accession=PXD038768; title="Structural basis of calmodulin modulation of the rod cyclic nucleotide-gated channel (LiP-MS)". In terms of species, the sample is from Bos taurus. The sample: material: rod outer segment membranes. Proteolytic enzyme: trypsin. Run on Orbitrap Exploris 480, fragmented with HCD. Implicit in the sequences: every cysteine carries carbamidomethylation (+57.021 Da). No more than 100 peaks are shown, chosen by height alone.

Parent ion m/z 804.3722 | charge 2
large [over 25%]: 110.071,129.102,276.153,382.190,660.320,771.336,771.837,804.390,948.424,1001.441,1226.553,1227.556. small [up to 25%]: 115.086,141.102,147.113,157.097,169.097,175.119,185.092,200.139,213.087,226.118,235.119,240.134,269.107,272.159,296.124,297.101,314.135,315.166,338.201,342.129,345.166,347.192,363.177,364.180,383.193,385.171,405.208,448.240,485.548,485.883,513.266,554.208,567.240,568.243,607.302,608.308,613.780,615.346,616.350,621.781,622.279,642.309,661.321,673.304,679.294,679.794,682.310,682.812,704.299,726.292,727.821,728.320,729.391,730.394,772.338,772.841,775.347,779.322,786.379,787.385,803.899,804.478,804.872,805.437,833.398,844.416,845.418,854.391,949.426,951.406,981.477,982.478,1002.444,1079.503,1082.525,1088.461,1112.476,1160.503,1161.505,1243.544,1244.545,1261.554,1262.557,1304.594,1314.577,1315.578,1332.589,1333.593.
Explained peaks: 276.153 -> y2, 347.192 -> y3, 448.240 -> y4, 660.320 -> y6, 775.347 -> y7, 1001.441 -> y9, 1226.553 -> y11, 613.780 -> y11++, 682.310 -> y12++, 382.190 -> b3, 607.302 -> b5, 833.398 -> b7, 948.424 -> b8, 1160.503 -> b10, 1261.554 -> b11, 1332.589 -> b12, 642.309 -> y6-H2O, 1112.476 -> y10-NH3, 673.304 -> y12-H2O++, 364.180 -> b3-H2O, 1243.544 -> b11-H2O, 622.279 -> b11-H2O++, 1314.577 -> b12-H2O, 1304.594 -> a12, 185.092 -> DP-CO internal, 200.139 -> AK internal, 213.087 -> DP internal, 226.118 -> PQ internal, 235.119 -> HP internal, 269.107 -> MH internal, 296.124 -> PDT-H2O internal, 314.135 -> PDT internal, 342.129 -> PED internal, 363.177 -> HPQ internal, 385.171 -> PDTA internal, 513.266 -> PDTAK internal, 554.208 -> PEDPD internal, 567.240 -> PQPED internal, 110.071 -> immonium H, 383.193 -> b3 isotope, 568.243 -> PQPED internal isotope, 608.308 -> b5 isotope, 661.321 -> y6 isotope, 682.812 -> y12++ isotope, 949.426 -> b8 isotope, 1002.444 -> y9 isotope, 1161.505 -> b10 isotope, 1227.556 -> y11 isotope, 1244.545 -> b11-H2O isotope, 1262.557 -> b11 isotope, 1315.578 -> b12-H2O isotope, 1333.593 -> b12 isotope
Sequence: LMHPQPEDPDTAKE
Probability: 99%
PTMs: none | Chemical formula: C68H106N18O25S | Calculated mass: 1606.7297 Da | Precursor mass error: +0.1 ppm | Explained intensity: 59% | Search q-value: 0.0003 | Protein: S-arrestin (SAG, P08168) | Protein positions: 355-368 | Neutral mass: 1606.730 Da | Termini: one end was not made by the enzyme | Order not fixed by the main ion series: L1-M2, P4-Q5, P6-E7, P9-D10, K13-E14